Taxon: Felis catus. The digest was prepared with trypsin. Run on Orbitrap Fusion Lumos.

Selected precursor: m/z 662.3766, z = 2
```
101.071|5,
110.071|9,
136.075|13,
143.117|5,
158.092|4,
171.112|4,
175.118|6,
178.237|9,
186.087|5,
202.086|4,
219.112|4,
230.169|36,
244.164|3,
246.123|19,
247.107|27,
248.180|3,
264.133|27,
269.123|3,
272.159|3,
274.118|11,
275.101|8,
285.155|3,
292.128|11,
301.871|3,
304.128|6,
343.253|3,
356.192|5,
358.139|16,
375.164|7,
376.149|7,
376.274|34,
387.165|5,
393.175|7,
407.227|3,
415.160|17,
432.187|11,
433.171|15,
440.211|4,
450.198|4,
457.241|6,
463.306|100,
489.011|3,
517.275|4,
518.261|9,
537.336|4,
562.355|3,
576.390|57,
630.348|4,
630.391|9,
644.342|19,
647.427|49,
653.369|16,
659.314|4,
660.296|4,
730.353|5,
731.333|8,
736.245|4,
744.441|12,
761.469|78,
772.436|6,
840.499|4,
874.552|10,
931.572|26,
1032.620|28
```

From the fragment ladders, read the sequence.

Precursor: m/z 662.3766; charge: 2+; neutral mass: 1322.739 Da.

y series, C-terminal residue first, counted from water plus a proton (19.018):
y1 376.274: +357.256 = K(+229.16)
y2 463.306: +87.032 = S
y3 576.390: +113.084 = L/I
y4 647.427: +71.037 = A
y5 761.469: +114.042 = N
y6 874.552: +113.083 = L/I
y7 931.572: +57.020 = G
y8 1032.620: +101.048 = T
Last y ion to whole peptide (MH+): 291.13 = possibly Q + Y (order not shown)

b series | from N-terminus | start H+ (1.007):
b2 292.128: +291.121 = possibly Q + Y (order not shown)
b3 393.175: +101.047 = T
b4 450.198: +57.023 = G

The steps fix <291.121>TGLNALSK(+229.16), where a mass stands for residues that they leave open. Read L as L or I.

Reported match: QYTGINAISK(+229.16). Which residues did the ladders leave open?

Gap 291.121 -> QY (291.122)
Whole peptide: calculated 1322.740 Da, measured 1322.739.

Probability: 0.99
Peak assignments:
- a1, 101.071
- Y immonium, 136.075
- int GI-CO, 143.117
- int NA-CO, 158.092
- int GI, 171.112
- int NA, 186.087
- cleaved tag, 230.169
- a2, 264.133
- int TGI, 272.159
- b2-H2O, 274.118
- b2-NH3, 275.101
- int GIN, 285.155
- b2, 292.128
- int GINA, 356.192
- b3-H2O, 375.164
- b3-NH3, 376.149
- y1, 376.274
- b3, 393.175
- b4-H2O, 432.187
- b4-NH3, 433.171
- b4, 450.198
- y2, 463.306
- y3, 576.390
- y4, 647.427
- p-H2O++, 653.369
- b6-H2O, 659.314
- b6-NH3, 660.296
- b7-H2O, 730.353
- b7-NH3, 731.333
- y5-NH3, 744.441
- y5, 761.469
- y6, 874.552
- y7, 931.572
- y8, 1032.620